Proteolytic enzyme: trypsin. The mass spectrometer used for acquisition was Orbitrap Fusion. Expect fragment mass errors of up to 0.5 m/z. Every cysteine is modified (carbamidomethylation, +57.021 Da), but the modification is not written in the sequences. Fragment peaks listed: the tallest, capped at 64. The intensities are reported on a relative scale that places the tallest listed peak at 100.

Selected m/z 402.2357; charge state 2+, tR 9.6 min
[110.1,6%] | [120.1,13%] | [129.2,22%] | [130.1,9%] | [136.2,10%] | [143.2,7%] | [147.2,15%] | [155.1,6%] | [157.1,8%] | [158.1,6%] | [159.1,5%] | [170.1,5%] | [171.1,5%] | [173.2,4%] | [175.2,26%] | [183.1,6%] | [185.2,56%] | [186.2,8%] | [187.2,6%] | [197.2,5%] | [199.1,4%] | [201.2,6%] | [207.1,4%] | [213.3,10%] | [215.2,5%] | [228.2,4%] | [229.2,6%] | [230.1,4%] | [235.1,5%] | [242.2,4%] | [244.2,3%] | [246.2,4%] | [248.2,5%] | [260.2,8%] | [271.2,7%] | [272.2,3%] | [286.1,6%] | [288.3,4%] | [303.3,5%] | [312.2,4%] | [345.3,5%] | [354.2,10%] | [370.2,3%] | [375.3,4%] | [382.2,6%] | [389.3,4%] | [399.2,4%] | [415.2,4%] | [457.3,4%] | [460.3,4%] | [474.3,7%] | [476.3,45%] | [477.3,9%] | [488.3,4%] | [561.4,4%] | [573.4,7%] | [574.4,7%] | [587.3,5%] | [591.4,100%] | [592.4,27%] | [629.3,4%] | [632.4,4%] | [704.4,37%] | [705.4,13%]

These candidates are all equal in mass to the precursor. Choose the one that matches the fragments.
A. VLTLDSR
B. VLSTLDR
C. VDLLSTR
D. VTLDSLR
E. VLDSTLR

Option E: VLDSTLR.

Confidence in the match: firm
Fragment matches:
y1: 175.2
y2: 288.3
y3: 389.3
y4: 476.3
y5: 591.4
y6: 704.4
b2: 213.3
b4: 415.2
b6: 629.3
y1-H2O: 157.1
y2-NH3: 271.2
y5-H2O: 573.4
a2: 185.2
y4 13C: 477.3
y5 13C: 592.4
y6 13C: 705.4